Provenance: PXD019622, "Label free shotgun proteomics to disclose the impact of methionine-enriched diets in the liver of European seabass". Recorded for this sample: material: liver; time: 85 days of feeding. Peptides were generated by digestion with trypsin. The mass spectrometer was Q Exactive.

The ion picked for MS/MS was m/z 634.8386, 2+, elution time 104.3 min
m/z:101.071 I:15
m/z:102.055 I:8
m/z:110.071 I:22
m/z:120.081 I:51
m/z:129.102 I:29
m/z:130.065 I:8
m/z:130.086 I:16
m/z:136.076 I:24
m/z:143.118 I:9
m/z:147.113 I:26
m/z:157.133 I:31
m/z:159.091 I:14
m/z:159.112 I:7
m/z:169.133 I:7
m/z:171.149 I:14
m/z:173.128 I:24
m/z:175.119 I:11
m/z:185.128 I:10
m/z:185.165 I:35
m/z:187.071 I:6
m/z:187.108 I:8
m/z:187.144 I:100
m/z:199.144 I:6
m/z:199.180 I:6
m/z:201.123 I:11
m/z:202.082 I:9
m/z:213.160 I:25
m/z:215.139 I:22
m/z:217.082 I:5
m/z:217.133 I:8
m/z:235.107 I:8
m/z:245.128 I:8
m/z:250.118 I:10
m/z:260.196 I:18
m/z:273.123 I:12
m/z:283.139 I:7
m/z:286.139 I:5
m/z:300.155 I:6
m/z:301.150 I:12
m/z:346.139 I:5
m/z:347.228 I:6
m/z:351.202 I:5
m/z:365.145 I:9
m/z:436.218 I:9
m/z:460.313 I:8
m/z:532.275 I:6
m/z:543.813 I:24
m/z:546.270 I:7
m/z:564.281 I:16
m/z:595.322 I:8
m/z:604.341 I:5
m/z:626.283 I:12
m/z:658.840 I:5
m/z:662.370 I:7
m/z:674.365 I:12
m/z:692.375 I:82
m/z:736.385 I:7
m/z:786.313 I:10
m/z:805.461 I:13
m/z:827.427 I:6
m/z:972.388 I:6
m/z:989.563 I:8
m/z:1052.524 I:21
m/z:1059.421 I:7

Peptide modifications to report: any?
Modifications to report: none.

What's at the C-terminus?
Lysine (K).

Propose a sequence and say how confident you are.
VSNYLPPFGFK (99%)

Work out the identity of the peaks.
mz,ion
692.375,y6
120.081,immonium F
129.102,y1-H2O
147.113,y1
136.076,immonium Y
130.086,y1-NH3
805.461,y7
301.150,b3
365.145,int. SNY
595.322,y5
187.108,b2
159.112,a2
546.270,int. PPFGF
283.139,b3-H2O
351.202,y3

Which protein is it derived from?
CMP-N-acetylneuraminate-beta-1,4-galactoside alpha-2,3-sialyltransferase (st3gal3b, A0A8C4EPT1), residues 136 to 146.